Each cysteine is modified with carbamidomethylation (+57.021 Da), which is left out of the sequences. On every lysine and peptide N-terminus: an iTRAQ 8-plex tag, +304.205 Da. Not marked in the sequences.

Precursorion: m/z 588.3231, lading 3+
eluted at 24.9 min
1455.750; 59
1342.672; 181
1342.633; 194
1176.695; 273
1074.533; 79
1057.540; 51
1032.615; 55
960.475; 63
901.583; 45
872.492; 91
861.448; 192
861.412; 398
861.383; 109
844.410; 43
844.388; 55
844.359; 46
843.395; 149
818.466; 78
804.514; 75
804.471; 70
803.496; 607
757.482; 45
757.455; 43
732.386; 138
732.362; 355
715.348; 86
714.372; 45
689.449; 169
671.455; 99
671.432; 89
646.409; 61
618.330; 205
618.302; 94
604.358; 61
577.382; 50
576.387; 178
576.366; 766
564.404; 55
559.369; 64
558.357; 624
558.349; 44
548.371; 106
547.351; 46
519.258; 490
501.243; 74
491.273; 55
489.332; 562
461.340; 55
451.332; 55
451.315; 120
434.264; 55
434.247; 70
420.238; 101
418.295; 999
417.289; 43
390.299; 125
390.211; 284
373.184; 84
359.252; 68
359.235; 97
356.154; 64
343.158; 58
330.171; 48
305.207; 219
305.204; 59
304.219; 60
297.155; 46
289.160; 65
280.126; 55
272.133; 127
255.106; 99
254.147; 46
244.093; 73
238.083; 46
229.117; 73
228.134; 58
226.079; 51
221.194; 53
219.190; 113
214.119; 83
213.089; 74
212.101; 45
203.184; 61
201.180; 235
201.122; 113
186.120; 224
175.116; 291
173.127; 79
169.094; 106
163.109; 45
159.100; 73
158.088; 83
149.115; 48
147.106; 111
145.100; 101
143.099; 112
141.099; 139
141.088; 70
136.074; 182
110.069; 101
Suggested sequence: LASINVENVETNR
Chance of being right: 99%
Other candidates: none
Chemical formula: C67[13C]7H127N22[15N]O26; Backbone bonds with an ion: 12 of 12; Measured neutral mass: 1761.947 Da; Order not fixed by the main ion series: none
Fragment annotation: internal SI-CO = 173.127, y1 = 175.116, internal SI = 201.122, internal NV = 214.119, internal IN = 228.134, internal VE = 229.117, internal EN = 244.093, y2-NH3 = 272.133, y2 = 289.160, internal NVE = 343.158, y3-NH3 = 373.184, y3 = 390.211, a1 = 390.299, b1 = 418.295, a2 = 461.340, b2 = 489.332, y4-H2O = 501.243, y4 = 519.258, a3 = 548.371, b3-H2O = 558.357, b3 = 576.366, y5 = 618.330, b4-H2O = 671.432, b4 = 689.449, y6-NH3 = 715.348, y6 = 732.362, b5 = 803.496, y7-H2O = 843.395, y7-NH3 = 844.388, y7 = 861.412, y8 = 960.475, y9 = 1074.533

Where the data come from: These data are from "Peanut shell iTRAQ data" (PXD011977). Sample: Arachis hypogaea. Experimental condition: run type: fraction series; material: shell; extract: high-pH reversed-phase peptide fraction; itraq channels: mixed treatment conditions. Protease used: trypsin. Mass spectrometer used: TripleTOF 5600.